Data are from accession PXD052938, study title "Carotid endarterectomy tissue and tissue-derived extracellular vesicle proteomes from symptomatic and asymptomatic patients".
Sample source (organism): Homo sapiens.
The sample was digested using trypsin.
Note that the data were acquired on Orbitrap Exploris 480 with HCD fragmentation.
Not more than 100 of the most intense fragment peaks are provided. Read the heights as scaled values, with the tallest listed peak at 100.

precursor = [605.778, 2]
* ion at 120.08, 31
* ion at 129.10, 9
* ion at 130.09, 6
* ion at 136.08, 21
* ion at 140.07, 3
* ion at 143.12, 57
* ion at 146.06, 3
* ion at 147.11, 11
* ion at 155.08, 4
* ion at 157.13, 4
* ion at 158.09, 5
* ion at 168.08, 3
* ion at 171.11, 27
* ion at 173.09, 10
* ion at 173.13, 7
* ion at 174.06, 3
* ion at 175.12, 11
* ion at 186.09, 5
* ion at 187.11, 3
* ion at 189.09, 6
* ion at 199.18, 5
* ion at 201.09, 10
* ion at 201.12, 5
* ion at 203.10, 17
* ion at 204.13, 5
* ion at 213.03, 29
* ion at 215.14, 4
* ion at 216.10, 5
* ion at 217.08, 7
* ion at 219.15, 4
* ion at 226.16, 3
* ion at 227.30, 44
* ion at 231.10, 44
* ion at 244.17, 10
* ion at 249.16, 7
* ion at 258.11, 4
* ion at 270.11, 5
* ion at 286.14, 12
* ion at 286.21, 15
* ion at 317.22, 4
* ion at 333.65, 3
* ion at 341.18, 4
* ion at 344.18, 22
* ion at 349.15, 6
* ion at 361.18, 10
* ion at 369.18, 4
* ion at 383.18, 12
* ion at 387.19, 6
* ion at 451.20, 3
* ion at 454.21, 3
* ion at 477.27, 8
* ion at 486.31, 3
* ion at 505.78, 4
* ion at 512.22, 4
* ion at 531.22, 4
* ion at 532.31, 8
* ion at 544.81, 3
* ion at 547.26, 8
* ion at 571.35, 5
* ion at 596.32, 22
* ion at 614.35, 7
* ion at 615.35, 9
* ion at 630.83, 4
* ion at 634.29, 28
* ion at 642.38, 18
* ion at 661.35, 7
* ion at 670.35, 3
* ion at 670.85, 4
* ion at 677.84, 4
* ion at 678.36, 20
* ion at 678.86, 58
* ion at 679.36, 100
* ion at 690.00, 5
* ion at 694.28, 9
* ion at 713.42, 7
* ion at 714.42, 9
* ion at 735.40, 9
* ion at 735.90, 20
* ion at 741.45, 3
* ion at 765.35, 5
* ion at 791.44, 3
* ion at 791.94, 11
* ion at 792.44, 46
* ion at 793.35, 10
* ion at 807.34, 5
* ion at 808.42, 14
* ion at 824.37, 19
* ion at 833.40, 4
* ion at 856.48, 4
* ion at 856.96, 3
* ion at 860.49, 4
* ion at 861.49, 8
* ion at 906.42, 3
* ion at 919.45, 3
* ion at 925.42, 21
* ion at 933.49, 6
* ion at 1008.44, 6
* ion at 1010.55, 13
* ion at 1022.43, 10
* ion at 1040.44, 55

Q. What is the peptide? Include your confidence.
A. AVDTW[Trp->Kynurenin]SWGER, probability 0.90

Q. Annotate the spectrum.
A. 143.12: a2 | 158.09: y1-NH3 | 171.11: b2 | 175.12: y1 | 286.14: b3 | 361.18: y3 | 369.18: b4-H2O | 387.19: b4 | 454.21: y7-H2O^2 | 547.26: y4 | 634.29: y5 | 807.34: y6-NH3 | 824.37: y6 | 925.42: y7 | 1022.43: y8-H2O | 1040.44: y8